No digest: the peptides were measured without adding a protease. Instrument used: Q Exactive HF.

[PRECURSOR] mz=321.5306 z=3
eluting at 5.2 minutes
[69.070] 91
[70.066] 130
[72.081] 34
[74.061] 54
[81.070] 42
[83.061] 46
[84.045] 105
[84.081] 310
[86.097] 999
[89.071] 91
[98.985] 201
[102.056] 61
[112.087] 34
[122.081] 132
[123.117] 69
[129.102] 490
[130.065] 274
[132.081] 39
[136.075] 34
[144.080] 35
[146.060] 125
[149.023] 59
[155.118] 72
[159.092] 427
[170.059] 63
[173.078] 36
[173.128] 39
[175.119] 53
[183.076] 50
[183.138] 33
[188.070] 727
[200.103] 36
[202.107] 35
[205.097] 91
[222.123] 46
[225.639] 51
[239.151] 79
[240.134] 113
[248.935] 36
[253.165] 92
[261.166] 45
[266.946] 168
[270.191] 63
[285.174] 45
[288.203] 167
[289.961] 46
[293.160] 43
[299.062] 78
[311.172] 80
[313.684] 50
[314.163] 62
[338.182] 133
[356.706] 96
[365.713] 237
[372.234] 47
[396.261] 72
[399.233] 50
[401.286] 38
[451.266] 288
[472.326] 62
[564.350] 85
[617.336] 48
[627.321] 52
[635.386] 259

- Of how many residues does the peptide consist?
  8 residues long.

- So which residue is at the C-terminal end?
  The residue is tyrosine (Y).

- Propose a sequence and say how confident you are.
  AQKAIIRY
Confidence in the match: secure

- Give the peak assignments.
  y2 338.182; y3 451.266; y4 564.350; y5 635.386; b2 200.103; b4 399.233; b2-NH3 183.076; b3-NH3 311.172; imm Q-NH3 84.045; imm K-NH3 84.081; imm L/I 86.097; imm R-NH3 112.087; imm Y 136.075

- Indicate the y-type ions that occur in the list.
  y2, y3, y4 and y5.

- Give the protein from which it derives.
  Glutathione S-transferase A4 (GSTA4, O15217), residues 125 to 132.